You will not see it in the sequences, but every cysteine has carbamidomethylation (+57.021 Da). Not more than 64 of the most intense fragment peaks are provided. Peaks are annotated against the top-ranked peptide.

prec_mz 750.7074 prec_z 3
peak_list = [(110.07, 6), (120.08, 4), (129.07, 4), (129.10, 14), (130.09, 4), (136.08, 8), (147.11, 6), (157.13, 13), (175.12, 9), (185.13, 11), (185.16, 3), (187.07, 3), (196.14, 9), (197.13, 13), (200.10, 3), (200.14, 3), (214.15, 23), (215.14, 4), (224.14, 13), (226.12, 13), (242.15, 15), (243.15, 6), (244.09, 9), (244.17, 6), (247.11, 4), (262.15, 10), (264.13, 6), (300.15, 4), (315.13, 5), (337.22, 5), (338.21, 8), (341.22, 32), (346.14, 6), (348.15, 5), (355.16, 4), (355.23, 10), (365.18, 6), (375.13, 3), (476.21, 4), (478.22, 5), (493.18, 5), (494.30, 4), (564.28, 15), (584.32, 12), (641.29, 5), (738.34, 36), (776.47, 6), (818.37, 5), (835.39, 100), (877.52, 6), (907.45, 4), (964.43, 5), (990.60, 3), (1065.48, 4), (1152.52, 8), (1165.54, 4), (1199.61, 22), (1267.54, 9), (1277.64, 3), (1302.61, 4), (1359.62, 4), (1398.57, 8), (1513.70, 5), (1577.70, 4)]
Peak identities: y1 (175.12), y2 (262.15), y4 (478.22), y5 (641.29), y6 (738.34), y7 (835.39), y8 (964.43), y9 (1065.48), y10 (1152.52), y11 (1267.54), y12 (1398.57), b2 (242.15), b3 (355.23), y7-17 (818.37), b2-18 (224.14), b3-18 (337.22), b3-17 (338.21), b5-17 (494.30), b11-18^2 (584.32), a2 (214.15), NK internal (243.15), PYS internal (348.15), immonium Y (136.08)
Possible identities:
1. QLIVGVNKMDSTEPPYSESR: confident, 99%
Elemental formula: C96H156N26O34S
Share of listed intensity explained: 52%
Bond coverage: 13 of 19
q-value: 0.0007
Observed mass: 2249.100 Da

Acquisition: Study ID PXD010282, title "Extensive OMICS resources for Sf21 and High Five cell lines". Species in the dataset: Spodoptera frugiperda and Trichoplusia ni. Recorded for this sample: strain: Sf21; material: cells; extract: tryptic peptides, high pH reversed-phase prefractionated; method: MaxQuant Andromeda peak list, HCD FTMS. Enzyme used for proteolysis: trypsin. The software merged each recognised isotope cluster into one peak at charge 1.